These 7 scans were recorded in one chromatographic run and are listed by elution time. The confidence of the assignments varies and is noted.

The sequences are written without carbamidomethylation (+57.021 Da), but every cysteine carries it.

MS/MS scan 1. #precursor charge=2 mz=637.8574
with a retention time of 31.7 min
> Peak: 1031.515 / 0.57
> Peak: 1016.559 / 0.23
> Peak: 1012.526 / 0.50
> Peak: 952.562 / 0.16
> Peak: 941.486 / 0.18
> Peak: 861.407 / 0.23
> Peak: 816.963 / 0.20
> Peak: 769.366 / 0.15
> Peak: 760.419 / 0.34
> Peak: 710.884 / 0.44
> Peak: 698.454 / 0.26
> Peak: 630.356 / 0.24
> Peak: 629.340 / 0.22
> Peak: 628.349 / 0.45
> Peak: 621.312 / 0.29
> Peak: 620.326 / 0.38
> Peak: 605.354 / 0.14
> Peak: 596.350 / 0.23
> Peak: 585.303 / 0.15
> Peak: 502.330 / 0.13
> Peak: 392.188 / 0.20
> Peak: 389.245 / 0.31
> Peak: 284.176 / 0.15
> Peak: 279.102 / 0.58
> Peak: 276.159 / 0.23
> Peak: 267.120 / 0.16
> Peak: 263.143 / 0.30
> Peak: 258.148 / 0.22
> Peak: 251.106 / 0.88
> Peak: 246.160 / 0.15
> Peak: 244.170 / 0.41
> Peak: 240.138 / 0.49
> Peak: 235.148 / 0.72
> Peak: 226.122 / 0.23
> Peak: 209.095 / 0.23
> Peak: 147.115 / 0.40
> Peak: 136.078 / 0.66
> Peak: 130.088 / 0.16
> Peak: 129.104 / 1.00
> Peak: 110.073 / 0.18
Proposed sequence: EKGM[Oxidation]NPVILEK isolated at M+1
Estimated probability: 99%
Chemical formula: C55H96N14O18S; Protein: Flavocytochrome c (CKN69_03050, A0A5F0MG62); Taxon: Carnobacterium divergens
What each peak is:
129.104 y1-H2O
130.088 y1-NH3
147.115 y1
240.138 b2-H2O
258.148 b2
276.159 y2
389.245 y3
502.330 y4
605.354 p-CH4SO++
628.349 p-H2O++
698.454 y6
952.562 y9-CH4SO
1016.559 y9

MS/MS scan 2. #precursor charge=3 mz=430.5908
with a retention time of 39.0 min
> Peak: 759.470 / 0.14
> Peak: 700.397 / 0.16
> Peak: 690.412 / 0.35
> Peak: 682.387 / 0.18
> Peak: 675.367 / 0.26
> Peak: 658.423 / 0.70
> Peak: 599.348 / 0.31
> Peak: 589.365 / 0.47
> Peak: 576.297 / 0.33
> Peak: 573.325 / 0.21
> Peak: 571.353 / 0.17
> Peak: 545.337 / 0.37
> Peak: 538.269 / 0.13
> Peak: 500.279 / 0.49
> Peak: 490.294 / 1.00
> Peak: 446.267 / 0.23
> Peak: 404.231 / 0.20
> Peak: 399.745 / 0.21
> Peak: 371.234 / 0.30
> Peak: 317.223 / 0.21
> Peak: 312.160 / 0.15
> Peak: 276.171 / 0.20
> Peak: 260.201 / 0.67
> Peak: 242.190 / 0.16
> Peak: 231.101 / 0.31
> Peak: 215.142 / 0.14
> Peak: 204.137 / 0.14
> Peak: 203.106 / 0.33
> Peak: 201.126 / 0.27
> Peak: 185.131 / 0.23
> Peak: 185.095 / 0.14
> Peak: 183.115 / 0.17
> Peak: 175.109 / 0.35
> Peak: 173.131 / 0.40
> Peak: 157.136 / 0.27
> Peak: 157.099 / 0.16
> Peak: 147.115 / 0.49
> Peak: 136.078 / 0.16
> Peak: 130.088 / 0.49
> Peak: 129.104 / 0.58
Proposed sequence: KLEEVTVTELK isolated at M+1
Estimated probability: 99%
Chemical formula: C57H101N13O20; Protein: Carbamate kinase (arcC, A0AAW8RBD1); Taxon: Carnobacterium divergens
What each peak is:
129.104 y1-H2O
130.088 y1-NH3
147.115 y1
173.131 int. VT-CO
183.115 int. VT-H2O
201.126 int. VT
203.106 int. TE-CO
231.101 int. TE
242.190 b2
260.201 y2
371.234 b3
490.294 y4
500.279 b4
571.353 y5-H2O
589.365 y5
599.348 b5
682.387 b6-H2O
690.412 y6
700.397 b6

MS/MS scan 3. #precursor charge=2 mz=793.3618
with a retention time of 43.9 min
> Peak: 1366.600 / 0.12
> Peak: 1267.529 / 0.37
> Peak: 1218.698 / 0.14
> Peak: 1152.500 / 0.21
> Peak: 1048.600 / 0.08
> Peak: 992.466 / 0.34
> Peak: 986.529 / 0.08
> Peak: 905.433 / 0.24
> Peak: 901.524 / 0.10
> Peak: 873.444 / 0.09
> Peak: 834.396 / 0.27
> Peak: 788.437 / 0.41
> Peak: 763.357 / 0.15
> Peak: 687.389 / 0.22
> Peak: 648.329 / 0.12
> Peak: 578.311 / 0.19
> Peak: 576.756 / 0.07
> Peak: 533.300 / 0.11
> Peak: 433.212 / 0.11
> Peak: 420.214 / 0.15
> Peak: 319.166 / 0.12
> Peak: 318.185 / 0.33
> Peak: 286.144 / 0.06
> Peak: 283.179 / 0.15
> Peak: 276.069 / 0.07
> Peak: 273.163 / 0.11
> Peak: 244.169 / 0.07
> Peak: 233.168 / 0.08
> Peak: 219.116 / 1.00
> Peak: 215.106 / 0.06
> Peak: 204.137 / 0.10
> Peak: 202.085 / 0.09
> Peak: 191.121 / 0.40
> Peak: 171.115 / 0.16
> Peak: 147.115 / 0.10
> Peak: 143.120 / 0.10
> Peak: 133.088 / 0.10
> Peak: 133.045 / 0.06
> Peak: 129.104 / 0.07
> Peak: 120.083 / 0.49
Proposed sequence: no reliable match

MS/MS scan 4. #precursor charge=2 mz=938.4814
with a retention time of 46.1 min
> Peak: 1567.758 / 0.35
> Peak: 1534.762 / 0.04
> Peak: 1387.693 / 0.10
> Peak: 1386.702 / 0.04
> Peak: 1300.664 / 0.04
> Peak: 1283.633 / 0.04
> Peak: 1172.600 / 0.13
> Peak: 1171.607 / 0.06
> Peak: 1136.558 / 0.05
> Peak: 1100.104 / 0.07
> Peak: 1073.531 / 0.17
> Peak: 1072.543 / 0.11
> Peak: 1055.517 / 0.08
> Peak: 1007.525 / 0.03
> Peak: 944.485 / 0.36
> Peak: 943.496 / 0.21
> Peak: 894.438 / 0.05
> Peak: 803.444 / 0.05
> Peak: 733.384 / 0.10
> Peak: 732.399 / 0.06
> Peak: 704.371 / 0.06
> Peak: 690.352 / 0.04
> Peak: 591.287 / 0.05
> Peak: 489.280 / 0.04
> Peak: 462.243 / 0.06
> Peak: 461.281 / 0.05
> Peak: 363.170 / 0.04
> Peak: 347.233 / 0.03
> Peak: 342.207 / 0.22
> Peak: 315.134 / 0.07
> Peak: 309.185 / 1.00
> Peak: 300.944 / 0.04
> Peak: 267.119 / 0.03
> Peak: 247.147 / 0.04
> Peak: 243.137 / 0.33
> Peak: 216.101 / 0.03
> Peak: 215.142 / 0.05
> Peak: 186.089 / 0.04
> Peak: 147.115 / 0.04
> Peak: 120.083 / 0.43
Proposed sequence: IEVFSQVEPN[Deamidated]PSSNTVK
Estimated probability: 70%
Alternative assignments: IEVFSQVEPNPSSN[Deamidated]TVK, 10%
Positional isomers that this scan does not fully resolve.
What each peak is (best match):
120.083 immonium F
147.115 y1
215.142 a2
216.101 int. SQ
243.137 b2
247.147 int. VF
342.207 b3
347.233 y3
363.170 int. FSQ
461.281 y4
462.243 int. VFSQ
489.280 b4
704.371 b6
732.399 y7
803.444 b7
944.485 y9
1055.517 y10-H2O
1073.531 y10
1172.600 y11
1283.633 y12-NH3
1300.664 y12
1387.693 y13
1534.762 y14

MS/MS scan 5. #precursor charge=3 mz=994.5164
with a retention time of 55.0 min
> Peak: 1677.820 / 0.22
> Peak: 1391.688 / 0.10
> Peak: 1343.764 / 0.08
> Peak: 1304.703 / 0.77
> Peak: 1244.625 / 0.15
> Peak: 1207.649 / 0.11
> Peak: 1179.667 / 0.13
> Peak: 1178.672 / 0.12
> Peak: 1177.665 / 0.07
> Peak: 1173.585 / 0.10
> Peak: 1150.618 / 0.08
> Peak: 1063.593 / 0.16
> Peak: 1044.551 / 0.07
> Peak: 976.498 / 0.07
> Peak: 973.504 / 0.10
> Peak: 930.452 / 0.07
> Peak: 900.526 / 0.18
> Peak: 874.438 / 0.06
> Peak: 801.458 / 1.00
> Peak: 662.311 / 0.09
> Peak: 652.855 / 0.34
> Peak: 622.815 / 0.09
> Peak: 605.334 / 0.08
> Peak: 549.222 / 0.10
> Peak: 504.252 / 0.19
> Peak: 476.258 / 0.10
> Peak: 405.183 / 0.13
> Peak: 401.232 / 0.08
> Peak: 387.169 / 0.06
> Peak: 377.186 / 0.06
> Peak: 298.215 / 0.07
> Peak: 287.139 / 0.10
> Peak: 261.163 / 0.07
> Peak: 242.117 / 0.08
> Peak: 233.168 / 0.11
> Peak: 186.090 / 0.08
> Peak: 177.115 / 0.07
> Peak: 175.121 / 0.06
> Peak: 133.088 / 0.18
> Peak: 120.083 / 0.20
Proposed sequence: FLSQNFHVAEAFTGQPGSYVPVSETIR
Estimated probability: 99%
Chemical formula: C136H201N35O41; Protein: ATP synthase subunit beta (atpD, A0AAW8R8P2); Taxon: Carnobacterium divergens; Specificity: one end was not made by the enzyme
What each peak is:
120.083 immonium F
175.121 y1
186.090 int. GQ
233.168 a2
242.117 int. PGS
261.163 b2
287.139 int. TGQ
377.186 int. AFTG
401.232 y7++
405.183 int. PGSY
476.258 b4
504.252 int. PGSYV
605.334 y5
622.815 b11++
652.855 y12++
801.458 y7
874.438 b7
900.526 y8
973.504 b8
1063.593 y9
1150.618 y10
1173.585 b10
1207.649 y11
1244.625 b11
1304.703 y12
1391.688 b12
1677.820 b15

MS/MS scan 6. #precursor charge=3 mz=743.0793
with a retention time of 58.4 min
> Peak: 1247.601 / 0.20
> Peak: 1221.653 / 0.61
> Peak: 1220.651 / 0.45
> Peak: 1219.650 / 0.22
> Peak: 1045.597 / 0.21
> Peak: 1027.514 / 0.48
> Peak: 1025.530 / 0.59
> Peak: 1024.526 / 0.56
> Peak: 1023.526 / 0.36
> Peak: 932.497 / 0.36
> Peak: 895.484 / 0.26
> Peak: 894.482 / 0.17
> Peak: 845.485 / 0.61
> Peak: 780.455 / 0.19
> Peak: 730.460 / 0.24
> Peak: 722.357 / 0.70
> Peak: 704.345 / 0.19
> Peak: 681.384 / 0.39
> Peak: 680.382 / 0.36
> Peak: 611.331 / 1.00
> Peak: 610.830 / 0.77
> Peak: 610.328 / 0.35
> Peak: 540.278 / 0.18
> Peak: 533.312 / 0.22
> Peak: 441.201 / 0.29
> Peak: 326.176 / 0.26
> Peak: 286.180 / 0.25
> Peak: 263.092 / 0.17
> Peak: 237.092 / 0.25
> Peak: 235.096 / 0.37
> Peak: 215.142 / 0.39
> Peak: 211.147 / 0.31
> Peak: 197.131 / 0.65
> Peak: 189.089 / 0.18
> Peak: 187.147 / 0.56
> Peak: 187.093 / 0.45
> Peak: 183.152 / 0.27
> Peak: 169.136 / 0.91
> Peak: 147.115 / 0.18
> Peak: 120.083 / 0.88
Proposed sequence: EAVEHGVPLFTSLDTANAILK isolated at M+2
Estimated probability: 90%
Chemical formula: C100H161N25O32; Protein: Carbamoyl phosphate synthase large chain (carB, A0A7Z8G4P0); Taxon: Carnobacterium divergens
What each peak is:
120.083 immonium F
147.115 y1
187.147 y3++
704.345 b7-H2O
722.357 b7
730.460 y7
845.485 y8
932.497 b9
1045.597 y10

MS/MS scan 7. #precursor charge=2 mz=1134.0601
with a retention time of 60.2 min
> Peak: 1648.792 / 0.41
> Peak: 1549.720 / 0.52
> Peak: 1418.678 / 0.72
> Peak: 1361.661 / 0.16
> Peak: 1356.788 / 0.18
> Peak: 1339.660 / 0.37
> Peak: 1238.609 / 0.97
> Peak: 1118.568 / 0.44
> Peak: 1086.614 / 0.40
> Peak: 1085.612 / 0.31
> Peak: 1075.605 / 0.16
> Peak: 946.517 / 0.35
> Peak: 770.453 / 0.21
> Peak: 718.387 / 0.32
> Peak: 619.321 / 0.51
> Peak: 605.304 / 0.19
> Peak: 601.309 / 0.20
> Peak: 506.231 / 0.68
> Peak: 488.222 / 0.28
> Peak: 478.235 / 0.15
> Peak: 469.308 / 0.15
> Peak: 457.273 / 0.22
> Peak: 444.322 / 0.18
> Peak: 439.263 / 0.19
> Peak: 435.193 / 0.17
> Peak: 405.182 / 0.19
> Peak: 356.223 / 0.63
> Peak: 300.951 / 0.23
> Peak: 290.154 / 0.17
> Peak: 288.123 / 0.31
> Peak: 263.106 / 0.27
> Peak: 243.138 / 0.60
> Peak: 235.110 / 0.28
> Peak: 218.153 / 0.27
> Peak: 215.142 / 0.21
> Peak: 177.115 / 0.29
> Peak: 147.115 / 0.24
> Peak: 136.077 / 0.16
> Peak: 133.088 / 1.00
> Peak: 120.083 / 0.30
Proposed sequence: TDAFAIVMGNEGN[Deamidated]GMQADLLAK
Estimated probability: 95%
Chemical formula: C96H155N25O34S2
What each peak is:
120.083 immonium F
147.115 y1
218.153 y2
288.123 b3
290.154 int. AFA
405.182 int. DAFA
435.193 b4
444.322 y4
478.235 a5
488.222 b5-H2O
506.231 b5
601.309 b6-H2O
619.321 b6
718.387 b7
946.517 y9
1118.568 y11
1361.661 y13
1418.678 y14
1549.720 y15
1648.792 y16

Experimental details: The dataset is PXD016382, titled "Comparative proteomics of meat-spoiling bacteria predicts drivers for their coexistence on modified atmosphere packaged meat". Peptides were produced with trypsin as the protease. Mass spectrometer Q Exactive HF-X, fragmentation HCD.